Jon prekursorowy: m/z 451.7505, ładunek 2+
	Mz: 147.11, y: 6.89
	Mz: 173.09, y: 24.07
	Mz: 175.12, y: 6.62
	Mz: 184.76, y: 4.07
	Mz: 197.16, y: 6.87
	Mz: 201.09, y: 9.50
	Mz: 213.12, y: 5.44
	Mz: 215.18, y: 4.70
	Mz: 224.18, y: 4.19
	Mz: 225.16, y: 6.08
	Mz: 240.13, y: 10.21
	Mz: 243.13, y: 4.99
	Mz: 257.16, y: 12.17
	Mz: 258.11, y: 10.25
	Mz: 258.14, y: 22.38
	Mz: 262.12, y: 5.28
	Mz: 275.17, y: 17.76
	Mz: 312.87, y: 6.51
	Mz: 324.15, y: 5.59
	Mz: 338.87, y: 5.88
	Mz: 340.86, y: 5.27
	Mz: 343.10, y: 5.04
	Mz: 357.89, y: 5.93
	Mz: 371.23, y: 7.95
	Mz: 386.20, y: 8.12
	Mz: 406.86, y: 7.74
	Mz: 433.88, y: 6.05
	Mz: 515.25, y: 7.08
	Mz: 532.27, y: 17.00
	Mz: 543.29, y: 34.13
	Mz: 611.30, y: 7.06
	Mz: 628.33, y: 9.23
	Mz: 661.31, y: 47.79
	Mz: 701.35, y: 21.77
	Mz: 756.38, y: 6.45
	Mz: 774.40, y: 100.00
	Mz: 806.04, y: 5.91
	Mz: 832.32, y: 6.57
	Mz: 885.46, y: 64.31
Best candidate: KLEQEQK
Match confidence: 0.80
Other possibilities: anything else (0.20)
Neutral mass: 901.486 Da
Annotation:
774.40,y6
661.31,y5
258.14,y2-NH3
275.17,y2
532.27,y4
257.16,y2-H2O
258.11,internal EQ
628.33,b5
386.20,y3-H2O
371.23,b3
515.25,y4-NH3
611.30,b5-NH3
147.11,y1
756.38,b6
225.16,b2-NH3
243.13,internal LE
224.18,b2-H2O

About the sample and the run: Sample source (organism): Homo sapiens. Conditions of this sample: strain: HCT116; material: cells; treatment: doxorubicin and biotin; dose: doxorubicin 1 µM; biotin 50 µM; time: 24 h; medium: McCoy's 5A with dialyzed FBS; extract: streptavidin enrichment of biotinylated proteins. Protease used: trypsin. Instrument for these spectra: Q Exactive. Multiply charged fragments may be listed at their singly charged m/z, since the data were charge-deconvoluted.